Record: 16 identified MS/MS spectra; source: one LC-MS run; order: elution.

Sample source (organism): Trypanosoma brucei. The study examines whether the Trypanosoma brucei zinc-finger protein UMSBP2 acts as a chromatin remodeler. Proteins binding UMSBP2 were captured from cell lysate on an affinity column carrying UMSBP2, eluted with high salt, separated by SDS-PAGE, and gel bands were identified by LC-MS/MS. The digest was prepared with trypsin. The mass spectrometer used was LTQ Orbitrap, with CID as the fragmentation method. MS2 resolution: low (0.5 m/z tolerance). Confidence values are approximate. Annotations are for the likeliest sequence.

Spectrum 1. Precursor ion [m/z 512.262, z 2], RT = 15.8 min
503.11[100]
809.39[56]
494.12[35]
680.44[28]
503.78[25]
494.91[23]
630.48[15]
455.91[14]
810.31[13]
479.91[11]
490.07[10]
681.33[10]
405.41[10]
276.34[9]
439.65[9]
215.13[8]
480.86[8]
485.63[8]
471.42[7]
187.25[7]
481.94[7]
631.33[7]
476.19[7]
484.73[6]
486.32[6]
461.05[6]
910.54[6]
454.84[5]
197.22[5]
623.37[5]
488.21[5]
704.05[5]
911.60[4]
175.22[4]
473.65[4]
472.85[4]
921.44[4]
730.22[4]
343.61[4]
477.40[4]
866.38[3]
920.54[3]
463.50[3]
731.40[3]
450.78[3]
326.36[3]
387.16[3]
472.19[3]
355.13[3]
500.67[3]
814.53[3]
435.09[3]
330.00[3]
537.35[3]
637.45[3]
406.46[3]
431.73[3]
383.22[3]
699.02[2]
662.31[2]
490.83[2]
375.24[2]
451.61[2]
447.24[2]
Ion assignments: y(1) at 175.22; a(2) at 187.25; b(2)-H2O at 197.22; b(2) at 215.13; y(2) at 276.34; y(3) at 375.24; b(4)-H2O at 383.22; y(7) 2+ at 405.41; y(8) 2+ at 455.91; y(4) at 476.19; p-H2O 2+ at 503.11; y(5) at 623.37; y(6)-H2O at 662.31; y(6) at 680.44; y(6) isotope at 681.33; y(7) at 809.39; y(7) isotope at 810.31; y(8) at 910.54
Candidates: {"LTEGM(+15.99)TVTR": "near certain"}

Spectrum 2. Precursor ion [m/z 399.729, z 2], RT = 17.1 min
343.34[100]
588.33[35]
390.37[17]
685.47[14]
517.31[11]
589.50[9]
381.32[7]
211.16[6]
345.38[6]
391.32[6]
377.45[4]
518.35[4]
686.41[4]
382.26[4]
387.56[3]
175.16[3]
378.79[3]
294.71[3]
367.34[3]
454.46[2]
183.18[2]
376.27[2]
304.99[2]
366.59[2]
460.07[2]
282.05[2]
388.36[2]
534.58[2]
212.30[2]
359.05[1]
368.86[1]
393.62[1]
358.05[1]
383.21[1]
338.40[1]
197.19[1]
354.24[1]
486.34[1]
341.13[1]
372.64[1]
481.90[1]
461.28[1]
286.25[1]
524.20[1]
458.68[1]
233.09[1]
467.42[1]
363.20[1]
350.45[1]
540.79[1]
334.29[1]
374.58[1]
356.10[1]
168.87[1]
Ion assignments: y(1) at 175.16; a(2) at 183.18; b(2) at 211.16; y(6) 2+ at 294.71; y(7) 2+ at 343.34; y(3) at 345.38; y(5) at 517.31; y(5) isotope at 518.35; y(6) at 588.33; y(6) isotope at 589.50; y(7) at 685.47; y(7) isotope at 686.41
Candidates: {"LPAGDAVR": "near certain"}

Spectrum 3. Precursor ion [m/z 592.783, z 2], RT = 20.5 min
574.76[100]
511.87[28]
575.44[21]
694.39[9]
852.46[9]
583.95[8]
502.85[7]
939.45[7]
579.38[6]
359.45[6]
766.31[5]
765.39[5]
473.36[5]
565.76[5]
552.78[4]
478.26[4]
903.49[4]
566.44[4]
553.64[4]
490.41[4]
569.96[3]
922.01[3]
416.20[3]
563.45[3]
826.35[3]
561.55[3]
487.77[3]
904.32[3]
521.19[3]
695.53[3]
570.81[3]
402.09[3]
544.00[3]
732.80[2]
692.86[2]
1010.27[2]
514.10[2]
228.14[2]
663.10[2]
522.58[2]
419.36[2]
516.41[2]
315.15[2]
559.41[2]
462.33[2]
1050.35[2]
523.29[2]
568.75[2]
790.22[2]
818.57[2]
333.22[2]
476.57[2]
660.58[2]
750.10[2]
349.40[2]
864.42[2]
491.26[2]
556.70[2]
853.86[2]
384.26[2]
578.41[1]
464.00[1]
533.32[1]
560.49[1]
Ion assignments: b(4)-H2O at 315.15; b(6)-H2O at 473.36; y(10)-H2O 2+ at 511.87; y(5) at 579.38; p-H2O 2+ at 583.95; y(6) at 694.39; y(6) isotope at 695.53; y(7) at 765.39; b(9) at 826.35; y(8) at 852.46
Candidates: {"GSTSSADGYLAR": "near certain"}

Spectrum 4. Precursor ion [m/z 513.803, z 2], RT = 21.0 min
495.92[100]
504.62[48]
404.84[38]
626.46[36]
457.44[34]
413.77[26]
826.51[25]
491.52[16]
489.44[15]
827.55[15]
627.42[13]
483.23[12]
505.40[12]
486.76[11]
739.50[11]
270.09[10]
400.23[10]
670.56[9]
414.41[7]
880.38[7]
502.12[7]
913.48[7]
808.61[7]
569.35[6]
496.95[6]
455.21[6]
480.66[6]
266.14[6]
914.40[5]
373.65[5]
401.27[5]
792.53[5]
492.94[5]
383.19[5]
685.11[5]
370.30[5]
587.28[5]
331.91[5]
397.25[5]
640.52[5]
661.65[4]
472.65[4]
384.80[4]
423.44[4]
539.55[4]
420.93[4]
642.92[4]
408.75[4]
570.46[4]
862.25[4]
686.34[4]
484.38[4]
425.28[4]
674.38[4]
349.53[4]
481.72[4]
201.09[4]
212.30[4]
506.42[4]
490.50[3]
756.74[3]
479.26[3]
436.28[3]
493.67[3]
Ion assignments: b(2) at 201.09; y(2)-H2O at 266.14; b(3)-H2O at 270.09; b(4)-H2O at 383.19; y(3) at 397.25; b(4) at 401.27; y(8)-H2O 2+ at 404.84; y(8) 2+ at 413.77; y(9) 2+ at 457.44; p-H2O 2+ at 504.62; y(5) at 569.35; y(6) at 626.46; y(6) isotope at 627.42; y(7) at 739.50; y(8) at 826.51; y(8) isotope at 827.55; y(9) at 913.48
Candidates: {"ISSIGTALHK": "near certain"}

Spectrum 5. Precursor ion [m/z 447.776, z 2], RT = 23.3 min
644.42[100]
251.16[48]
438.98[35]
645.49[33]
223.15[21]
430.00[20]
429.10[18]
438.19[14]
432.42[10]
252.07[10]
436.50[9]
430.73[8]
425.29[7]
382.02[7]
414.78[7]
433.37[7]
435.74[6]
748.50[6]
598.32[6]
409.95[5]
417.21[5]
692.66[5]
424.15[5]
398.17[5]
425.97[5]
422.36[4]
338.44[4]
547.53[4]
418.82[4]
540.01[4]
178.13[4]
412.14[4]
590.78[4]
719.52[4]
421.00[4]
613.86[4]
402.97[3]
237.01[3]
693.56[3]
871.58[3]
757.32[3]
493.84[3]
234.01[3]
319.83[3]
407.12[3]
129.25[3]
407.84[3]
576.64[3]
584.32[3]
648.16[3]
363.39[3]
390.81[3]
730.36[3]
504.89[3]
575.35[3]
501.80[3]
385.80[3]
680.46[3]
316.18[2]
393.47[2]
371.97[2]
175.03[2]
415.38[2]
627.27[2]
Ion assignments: a(2) at 223.15; b(2) at 251.16; b(4)-H2O at 417.21; p-H2O 2+ at 438.98; y(6) at 644.42; y(6) isotope at 645.49; b(7)-H2O at 730.36; b(7) at 748.50
Candidates: {"HLPSITVK": "very likely"}

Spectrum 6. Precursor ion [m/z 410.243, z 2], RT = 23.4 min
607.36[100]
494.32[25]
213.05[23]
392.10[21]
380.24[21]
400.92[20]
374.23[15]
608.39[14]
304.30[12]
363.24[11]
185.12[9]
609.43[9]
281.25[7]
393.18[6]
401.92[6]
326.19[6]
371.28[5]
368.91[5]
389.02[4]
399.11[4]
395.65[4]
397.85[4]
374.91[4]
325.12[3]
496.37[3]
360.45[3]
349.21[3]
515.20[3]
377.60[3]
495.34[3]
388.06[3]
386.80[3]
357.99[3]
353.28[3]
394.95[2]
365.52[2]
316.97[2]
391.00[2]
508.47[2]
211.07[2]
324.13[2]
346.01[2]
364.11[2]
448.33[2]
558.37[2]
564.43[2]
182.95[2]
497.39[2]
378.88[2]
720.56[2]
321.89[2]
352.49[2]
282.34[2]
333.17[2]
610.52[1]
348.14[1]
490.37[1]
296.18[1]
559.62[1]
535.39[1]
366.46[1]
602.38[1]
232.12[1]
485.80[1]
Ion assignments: a(2) at 185.12; b(2) at 213.05; y(5) 2+ at 304.30; b(3) at 326.19; y(3) at 363.24; y(3) isotope at 364.11; y(4) at 494.32; y(4) isotope at 495.34; y(5) at 607.36; y(5) isotope at 608.39
Candidates: {"VLIMSTR": "very likely"}

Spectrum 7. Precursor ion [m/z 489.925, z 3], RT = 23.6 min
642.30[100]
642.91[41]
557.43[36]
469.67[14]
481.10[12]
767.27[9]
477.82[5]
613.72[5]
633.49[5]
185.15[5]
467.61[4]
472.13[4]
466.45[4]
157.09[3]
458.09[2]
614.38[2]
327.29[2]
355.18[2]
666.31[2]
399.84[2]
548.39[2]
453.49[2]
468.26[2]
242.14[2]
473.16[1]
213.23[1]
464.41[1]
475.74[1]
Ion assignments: b(2) at 185.15; b(4) at 355.18; y(13) 3+ at 466.45; y(10) 2+ at 557.43; y(11) 2+ at 613.72; y(12)-H2O 2+ at 633.49; y(12) 2+ at 642.30; b(8)-NH3 at 767.27
Candidates: {"ALGIDAENAHTSIR": "very likely"}

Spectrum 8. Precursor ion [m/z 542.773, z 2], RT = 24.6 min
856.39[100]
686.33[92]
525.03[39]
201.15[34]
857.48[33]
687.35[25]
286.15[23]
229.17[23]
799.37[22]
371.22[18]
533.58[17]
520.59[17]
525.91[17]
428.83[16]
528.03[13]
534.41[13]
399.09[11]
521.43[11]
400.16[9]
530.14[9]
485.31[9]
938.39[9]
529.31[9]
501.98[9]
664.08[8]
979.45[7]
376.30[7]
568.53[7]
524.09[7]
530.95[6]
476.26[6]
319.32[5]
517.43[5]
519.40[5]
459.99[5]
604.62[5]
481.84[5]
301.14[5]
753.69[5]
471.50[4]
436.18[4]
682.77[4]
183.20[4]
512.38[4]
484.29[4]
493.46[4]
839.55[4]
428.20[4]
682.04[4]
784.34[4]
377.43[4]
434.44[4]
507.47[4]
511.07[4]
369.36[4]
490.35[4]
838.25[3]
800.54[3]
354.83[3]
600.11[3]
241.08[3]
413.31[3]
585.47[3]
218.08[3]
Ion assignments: a(2) at 201.15; y(2) at 218.08; b(2) at 229.17; b(3) at 286.15; y(3)-H2O at 301.14; a(4) at 371.22; y(4) at 376.30; b(4) at 399.09; y(8) 2+ at 428.83; y(9) 2+ at 485.31; p-H2O 2+ at 533.58; y(6) at 686.33; y(6) isotope at 687.35; y(7) at 799.37; y(7) isotope at 800.54; y(8) at 856.39; y(8) isotope at 857.48; b(9) at 938.39
Candidates: {"DLGIM(+15.99)YGTAK": "near certain"}

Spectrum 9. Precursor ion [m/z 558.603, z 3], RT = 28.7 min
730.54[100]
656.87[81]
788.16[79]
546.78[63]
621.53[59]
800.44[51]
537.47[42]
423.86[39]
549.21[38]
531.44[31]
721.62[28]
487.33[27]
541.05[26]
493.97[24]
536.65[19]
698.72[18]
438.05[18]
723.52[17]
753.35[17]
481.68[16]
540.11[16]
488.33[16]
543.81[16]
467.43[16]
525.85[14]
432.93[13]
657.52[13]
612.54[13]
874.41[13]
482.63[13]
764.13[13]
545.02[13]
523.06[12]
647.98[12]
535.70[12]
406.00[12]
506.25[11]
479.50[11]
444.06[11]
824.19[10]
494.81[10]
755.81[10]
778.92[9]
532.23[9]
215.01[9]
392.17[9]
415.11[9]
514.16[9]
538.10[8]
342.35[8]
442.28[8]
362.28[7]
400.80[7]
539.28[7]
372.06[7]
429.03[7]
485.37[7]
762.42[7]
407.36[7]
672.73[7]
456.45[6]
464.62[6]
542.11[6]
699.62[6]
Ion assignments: b(2) at 215.01; b(3) at 362.28; y(6) 2+ at 400.80; y(3) at 407.36; b(8) 2+ at 438.05; y(13) 3+ at 525.85; y(10) 2+ at 621.53; y(11) 2+ at 656.87; y(12) 2+ at 730.54; y(13) 2+ at 788.16; y(6) at 800.44; b(8) at 874.41
Candidates: {"VDM(+15.99)AGRDLTEYLM(+15.99)K": "near certain"}

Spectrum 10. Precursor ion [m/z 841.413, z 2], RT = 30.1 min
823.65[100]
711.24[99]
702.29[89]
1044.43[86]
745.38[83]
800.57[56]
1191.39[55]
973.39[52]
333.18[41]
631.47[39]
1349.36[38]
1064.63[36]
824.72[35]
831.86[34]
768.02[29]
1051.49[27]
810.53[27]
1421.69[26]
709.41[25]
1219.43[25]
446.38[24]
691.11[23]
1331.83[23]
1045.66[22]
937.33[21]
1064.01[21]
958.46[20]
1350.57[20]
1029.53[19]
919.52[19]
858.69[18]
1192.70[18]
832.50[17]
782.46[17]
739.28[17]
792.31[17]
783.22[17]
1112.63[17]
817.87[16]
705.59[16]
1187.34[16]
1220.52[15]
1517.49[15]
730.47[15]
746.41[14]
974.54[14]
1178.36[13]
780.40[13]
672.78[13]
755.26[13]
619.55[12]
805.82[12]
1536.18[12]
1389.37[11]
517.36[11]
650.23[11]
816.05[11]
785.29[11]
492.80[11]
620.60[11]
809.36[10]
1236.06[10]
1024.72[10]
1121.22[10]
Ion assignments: y(3) at 333.18; y(4) at 446.38; y(5) at 517.36; y(6) at 631.47; b(6) at 709.41; y(13) 2+ at 711.24; y(7) at 745.38; y(7) isotope at 746.41; p-H2O 2+ at 832.50; y(8) at 858.69; b(8)-H2O at 919.52; b(8) at 937.33; y(9) at 973.39; y(9) isotope at 974.54; y(10) at 1044.43; b(9) at 1051.49; y(11) at 1191.39; b(11)-NH3 at 1219.43; b(11)-NH3 isotope at 1220.52; y(13) at 1421.69
Candidates: {"IFTEM(+15.99)ADLNNALGEK": "near certain"}

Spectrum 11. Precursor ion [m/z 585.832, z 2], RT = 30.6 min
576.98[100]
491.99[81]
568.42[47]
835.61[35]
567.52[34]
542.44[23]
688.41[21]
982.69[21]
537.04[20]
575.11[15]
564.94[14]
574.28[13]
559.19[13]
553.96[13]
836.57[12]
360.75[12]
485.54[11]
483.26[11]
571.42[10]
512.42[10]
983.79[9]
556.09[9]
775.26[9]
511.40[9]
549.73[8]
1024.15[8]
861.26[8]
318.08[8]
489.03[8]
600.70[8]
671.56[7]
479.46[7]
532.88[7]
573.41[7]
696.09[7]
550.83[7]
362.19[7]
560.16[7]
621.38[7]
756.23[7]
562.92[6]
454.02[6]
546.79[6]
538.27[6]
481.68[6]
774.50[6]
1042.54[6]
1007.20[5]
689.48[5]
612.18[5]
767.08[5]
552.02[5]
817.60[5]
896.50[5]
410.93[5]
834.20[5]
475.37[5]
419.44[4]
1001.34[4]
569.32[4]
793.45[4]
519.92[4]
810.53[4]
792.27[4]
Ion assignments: b(3)-H2O at 318.08; y(3) at 362.19; y(4) at 475.37; b(4) at 483.26; y(8) 2+ at 491.99; y(9) 2+ at 542.44; y(5) at 574.28; p-H2O 2+ at 576.98; y(6) at 688.41; y(6) isotope at 689.48; y(7)-H2O at 817.60; y(7) at 835.61; y(7) isotope at 836.57; b(8) at 896.50; y(8) at 982.69; y(8) isotope at 983.79
Candidates: {"STFFNVLSKK": "near certain"}

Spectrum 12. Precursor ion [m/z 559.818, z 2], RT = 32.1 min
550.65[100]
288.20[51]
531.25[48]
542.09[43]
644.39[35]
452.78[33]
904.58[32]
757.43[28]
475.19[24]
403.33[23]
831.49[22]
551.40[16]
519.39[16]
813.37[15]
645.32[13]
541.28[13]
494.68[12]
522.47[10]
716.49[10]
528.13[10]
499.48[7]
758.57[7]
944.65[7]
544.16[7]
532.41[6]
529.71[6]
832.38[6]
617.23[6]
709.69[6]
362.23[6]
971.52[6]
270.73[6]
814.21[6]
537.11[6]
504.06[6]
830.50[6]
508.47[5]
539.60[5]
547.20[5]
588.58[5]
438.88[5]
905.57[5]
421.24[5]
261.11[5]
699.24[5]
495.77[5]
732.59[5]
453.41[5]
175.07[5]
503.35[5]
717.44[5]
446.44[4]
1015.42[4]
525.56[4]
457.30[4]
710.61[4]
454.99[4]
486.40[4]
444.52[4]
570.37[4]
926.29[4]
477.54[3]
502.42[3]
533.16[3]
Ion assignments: y(1) at 175.07; y(2) at 288.20; b(3) at 362.23; y(3) at 403.33; y(7) 2+ at 452.78; b(4)-H2O at 457.30; b(4) at 475.19; y(4) at 531.25; y(4) isotope at 532.41; p-H2O 2+ at 550.65; b(5)-H2O at 570.37; y(5) at 644.39; y(5) isotope at 645.32; b(6) at 716.49; b(6) isotope at 717.44; y(6) at 757.43; y(6) isotope at 758.57; b(7)-H2O at 813.37; b(7)-H2O isotope at 814.21; b(7) at 831.49; b(7) isotope at 832.38; y(7) at 904.58; y(7) isotope at 905.57; b(8) at 944.65
Candidates: {"LTM(+15.99)LLQDLR": "near certain"}

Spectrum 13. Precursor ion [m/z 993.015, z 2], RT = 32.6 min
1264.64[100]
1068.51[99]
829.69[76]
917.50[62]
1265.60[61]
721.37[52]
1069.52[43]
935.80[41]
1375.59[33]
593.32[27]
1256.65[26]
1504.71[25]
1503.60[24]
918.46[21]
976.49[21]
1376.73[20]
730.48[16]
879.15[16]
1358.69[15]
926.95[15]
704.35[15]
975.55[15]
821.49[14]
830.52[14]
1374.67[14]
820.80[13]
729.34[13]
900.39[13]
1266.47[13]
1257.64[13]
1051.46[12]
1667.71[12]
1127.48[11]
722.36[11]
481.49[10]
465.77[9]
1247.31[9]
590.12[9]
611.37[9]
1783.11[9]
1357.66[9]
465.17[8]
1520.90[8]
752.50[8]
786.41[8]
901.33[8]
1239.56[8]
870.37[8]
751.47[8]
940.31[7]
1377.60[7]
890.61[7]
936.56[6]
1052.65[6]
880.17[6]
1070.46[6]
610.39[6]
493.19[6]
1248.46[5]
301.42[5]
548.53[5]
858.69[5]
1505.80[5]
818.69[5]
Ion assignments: b(4) at 465.17; b(5) at 593.32; y(5)-H2O at 610.39; y(5)-NH3 at 611.37; b(6)-NH3 at 704.35; b(6) at 721.37; b(6) isotope at 722.36; y(6) at 729.34; y(14) 2+ at 829.69; y(15) 2+ at 879.15; b(8)-NH3 at 900.39; b(8)-NH3 isotope at 901.33; b(8) at 917.50; b(8) isotope at 918.46; y(16) 2+ at 935.80; y(9)-NH3 at 1051.46; y(9)-NH3 isotope at 1052.65; y(9) at 1068.51; y(9) isotope at 1069.52; b(10) at 1127.48; b(11)-NH3 at 1239.56; b(11) at 1256.65; b(11) isotope at 1257.64; y(11) at 1264.64; y(11) isotope at 1265.60; b(12) at 1357.66; y(12)-H2O at 1374.67; b(13) at 1504.71; b(13) isotope at 1505.80; y(13) at 1520.90; b(14) at 1667.71
Candidates: {"DIVHQQPVPLETFYNGK": "near certain"}

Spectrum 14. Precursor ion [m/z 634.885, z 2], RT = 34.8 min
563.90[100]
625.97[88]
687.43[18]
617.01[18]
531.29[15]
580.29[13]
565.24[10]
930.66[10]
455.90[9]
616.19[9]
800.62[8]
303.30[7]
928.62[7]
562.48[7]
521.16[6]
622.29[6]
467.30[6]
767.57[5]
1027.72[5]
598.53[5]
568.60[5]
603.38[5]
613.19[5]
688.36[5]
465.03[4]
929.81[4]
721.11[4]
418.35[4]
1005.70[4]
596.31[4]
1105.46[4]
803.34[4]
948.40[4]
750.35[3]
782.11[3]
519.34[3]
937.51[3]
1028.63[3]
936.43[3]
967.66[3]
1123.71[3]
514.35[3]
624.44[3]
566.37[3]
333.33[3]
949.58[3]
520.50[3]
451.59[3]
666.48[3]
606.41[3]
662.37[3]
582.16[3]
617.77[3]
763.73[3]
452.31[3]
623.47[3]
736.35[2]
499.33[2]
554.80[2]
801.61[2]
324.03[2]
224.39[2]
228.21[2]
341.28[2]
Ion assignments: y(2)-H2O at 228.21; y(3) at 303.30; b(3) at 341.28; y(4) at 418.35; b(4)-NH3 at 452.31; y(9)-H2O 2+ at 455.90; y(5) at 531.29; p-H2O 2+ at 625.97; y(7) at 687.43; y(7) isotope at 688.36; y(8) at 800.62; y(8) isotope at 801.61; y(9) at 928.62; y(9) isotope at 929.81; b(10)-H2O at 1005.70; y(10) at 1027.72; y(10) isotope at 1028.63; y(11)-NH3 at 1123.71
Candidates: {"QLVQLGVLDGVK": "near certain"}

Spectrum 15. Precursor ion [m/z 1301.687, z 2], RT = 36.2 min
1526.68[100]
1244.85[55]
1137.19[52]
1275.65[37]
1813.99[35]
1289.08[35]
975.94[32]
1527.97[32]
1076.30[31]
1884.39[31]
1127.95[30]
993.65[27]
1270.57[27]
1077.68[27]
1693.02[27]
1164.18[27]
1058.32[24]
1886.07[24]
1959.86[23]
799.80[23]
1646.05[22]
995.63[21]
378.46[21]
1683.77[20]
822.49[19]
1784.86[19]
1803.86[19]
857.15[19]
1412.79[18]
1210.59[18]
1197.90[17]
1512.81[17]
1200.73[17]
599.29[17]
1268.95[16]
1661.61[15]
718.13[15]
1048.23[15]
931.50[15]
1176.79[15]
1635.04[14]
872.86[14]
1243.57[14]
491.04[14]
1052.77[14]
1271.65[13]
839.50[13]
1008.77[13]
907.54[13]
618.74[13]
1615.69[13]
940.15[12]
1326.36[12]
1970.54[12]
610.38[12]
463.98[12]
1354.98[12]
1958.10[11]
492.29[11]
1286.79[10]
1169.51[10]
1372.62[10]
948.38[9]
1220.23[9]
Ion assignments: b(9) at 995.63; y(10) at 1076.30; y(21) 2+ at 1137.19; b(11) at 1243.57; y(23) 2+ at 1244.85; y(12)-H2O at 1270.57; y(12)-H2O isotope at 1271.65; b(14) at 1526.68; y(17) at 1803.86; y(18) at 1959.86
Candidates: {"LSELLSRPVTFAPDC(+57.02)LNAADVVSK": "very likely"}

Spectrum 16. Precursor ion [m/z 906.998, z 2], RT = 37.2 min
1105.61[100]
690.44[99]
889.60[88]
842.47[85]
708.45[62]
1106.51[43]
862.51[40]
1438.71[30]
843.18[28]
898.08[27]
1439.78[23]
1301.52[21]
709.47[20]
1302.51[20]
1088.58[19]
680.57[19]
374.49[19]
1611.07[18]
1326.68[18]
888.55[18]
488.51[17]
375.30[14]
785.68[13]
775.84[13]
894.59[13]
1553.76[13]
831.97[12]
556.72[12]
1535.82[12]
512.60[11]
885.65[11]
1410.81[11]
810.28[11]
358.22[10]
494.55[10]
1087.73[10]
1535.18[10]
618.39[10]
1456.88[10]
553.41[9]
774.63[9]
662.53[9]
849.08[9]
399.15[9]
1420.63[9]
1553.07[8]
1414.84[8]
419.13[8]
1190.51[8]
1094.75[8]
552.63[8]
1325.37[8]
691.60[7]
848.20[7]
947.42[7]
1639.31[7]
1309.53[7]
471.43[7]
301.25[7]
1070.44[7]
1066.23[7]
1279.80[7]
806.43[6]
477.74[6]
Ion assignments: y(4)-NH3 at 358.22; b(3) at 399.15; y(5)-NH3 at 471.43; y(5) at 488.51; y(10) 2+ at 553.41; a(6) at 680.57; b(6)-H2O at 690.44; b(6) at 708.45; b(6) isotope at 709.47; y(15) 2+ at 842.47; p-H2O 2+ at 898.08; b(8)-H2O at 947.42; y(10)-NH3 at 1088.58; b(9)-H2O at 1094.75; y(10) at 1105.61; y(10) isotope at 1106.51; y(12) at 1301.52; y(12) isotope at 1302.51; a(12) at 1410.81; y(13) at 1414.84; b(12) at 1438.71; b(12) isotope at 1439.78; b(13)-NH3 at 1535.82
Candidates: {"ELRLPVPC(+57.02)FNVINGGK": "near certain"}